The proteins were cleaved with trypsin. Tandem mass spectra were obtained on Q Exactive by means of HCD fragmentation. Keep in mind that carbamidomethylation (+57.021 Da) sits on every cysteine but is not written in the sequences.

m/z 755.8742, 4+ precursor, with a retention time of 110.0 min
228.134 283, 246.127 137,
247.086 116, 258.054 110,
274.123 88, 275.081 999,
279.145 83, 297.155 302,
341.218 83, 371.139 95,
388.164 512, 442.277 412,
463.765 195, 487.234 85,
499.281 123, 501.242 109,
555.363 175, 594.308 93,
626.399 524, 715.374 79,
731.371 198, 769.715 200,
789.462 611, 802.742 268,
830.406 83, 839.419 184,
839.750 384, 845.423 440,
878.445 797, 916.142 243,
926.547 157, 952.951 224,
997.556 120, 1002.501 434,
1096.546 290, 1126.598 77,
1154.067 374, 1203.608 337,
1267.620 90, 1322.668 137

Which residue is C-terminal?
That is arginine (R).

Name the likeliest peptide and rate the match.
NCIVQVDSTPFRQWYEAHYAIPIGR
Certainty: firm, 99%

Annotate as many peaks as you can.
{"442.28": "y4", "555.36": "y5", "626.40": "y6", "789.46": "y7", "463.77": "y8++", "997.56": "y9", "499.28": "y9++", "1126.60": "y10", "1096.55": "y18++", "731.37": "y18+++", "1154.07": "y19++", "769.72": "y19+++", "1203.61": "y20++", "802.74": "y20+++", "1267.62": "y21++", "845.42": "y21+++", "878.45": "y22+++", "916.14": "y23+++", "275.08": "b2", "388.16": "b3", "487.23": "b4", "258.05": "b2-NH3", "371.14": "b3-NH3", "247.09": "a2", "228.13": "int. VQ", "246.13": "int. CI-CO", "274.12": "int. CI", "341.22": "int. IVQ"}

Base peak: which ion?
m/z 275.081 is labelled b2, which refers to the first 2 residues (NC), charge 1+.